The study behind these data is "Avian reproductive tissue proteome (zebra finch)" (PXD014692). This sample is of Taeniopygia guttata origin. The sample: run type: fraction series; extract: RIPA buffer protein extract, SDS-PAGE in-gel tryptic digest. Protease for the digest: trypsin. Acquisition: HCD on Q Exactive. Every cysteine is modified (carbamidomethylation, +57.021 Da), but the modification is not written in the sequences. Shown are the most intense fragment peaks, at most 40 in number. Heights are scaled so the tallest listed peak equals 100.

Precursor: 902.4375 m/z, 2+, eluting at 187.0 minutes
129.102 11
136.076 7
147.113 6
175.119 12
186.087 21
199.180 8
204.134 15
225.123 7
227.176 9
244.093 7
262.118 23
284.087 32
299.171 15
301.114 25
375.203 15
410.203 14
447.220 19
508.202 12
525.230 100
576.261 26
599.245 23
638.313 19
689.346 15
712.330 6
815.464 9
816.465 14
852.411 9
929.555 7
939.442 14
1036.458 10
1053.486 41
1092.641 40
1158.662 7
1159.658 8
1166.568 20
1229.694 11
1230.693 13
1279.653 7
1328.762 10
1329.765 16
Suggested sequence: (-17.03)-QLGQDLINSYIENEGK, probability 0.99
PTMs: cyclisation to pyroglutamate on the N-terminus | Elemental formula: C78H122N20O29 | Calculated mass: 1802.8687 Da | Explained intensity: 64% | Bonds covered: 12 of 15 | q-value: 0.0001 | Source protein: Heat shock 70 kDa protein 4L (H0YV26) | Position in protein: 610-625 | Species: Taeniopygia guttata
Assignments: 147.113 y1+, 204.134 y2+, 447.220 y4+, 576.261 y5+, 689.346 y6+, 852.411 y7+, 939.442 y8+, 1053.486 y9+, 1166.568 y10+, 1279.653 y11+, 225.123 b2+, 410.203 b4+, 525.230 b5+, 638.313 b6+, 129.102 y1-H2O+, 1036.458 y9-NH3+, 508.202 b5-NH3+, 186.087 internal-GQ, 199.180 internal-LI-CO, 227.176 internal-LI, 244.093 internal-QD, 299.171 internal-LGQ, 301.114 internal-GQD, 136.076 imm. Y